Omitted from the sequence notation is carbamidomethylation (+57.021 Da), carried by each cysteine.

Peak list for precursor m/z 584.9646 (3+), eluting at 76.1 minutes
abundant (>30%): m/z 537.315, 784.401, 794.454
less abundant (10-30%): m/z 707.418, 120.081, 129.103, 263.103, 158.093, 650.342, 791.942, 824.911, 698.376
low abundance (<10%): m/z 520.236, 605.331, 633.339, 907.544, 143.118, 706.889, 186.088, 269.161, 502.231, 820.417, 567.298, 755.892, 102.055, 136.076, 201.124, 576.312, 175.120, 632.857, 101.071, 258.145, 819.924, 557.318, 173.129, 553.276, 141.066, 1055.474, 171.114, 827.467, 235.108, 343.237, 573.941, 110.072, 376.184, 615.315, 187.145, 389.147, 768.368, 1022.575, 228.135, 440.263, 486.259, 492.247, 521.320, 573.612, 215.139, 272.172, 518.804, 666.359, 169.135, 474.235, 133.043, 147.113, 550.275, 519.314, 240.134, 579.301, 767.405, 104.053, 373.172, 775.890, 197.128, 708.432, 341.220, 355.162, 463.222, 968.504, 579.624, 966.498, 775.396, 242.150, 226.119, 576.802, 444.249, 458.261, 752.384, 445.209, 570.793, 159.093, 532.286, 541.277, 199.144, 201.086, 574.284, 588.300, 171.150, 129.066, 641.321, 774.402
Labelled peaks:
175.120 y1
553.276 y4
666.359 y5
767.405 y6
518.804 y8^2
576.312 y9^2
632.857 y10^2
698.376 y11^2
755.892 y12^2
784.401 y13^2
819.924 y14^2
186.088 b2
775.396 y13-H2O^2
775.890 y13-NH3^2
158.093 a2
104.053 immonium M
136.076 immonium Y
Peptide call: NAGDMLDRLTLTYNR
How sure: high, 99%
Alternative assignments: nothing close
PTMs: none
Formula: C73H121N23O25S
Calculated mass: 1751.8625 Da
Error: +5.4 ppm
Backbone bonds with an ion: 11 of 14
Measured neutral mass: 1751.872 Da
Order taken from the database: R8-L9, T12-N14
Probable co-eluting peptide: FDLSGIPPAPR (2+, m/z 585.32): b2 263.103, y2 272.172, y4 440.263, b4 463.222, y5 537.315, y7 707.418, y8 794.454, y9 907.544

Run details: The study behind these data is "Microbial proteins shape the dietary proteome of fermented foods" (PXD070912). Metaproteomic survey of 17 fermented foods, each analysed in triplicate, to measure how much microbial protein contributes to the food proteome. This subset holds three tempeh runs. Sample conditions: material: tempeh; extract: SDS lysate, S-Trap tryptic peptides. The peptides come from proteins digested with trypsin. The instrument in this experiment was Orbitrap Exploris 480; ions were fragmented by HCD.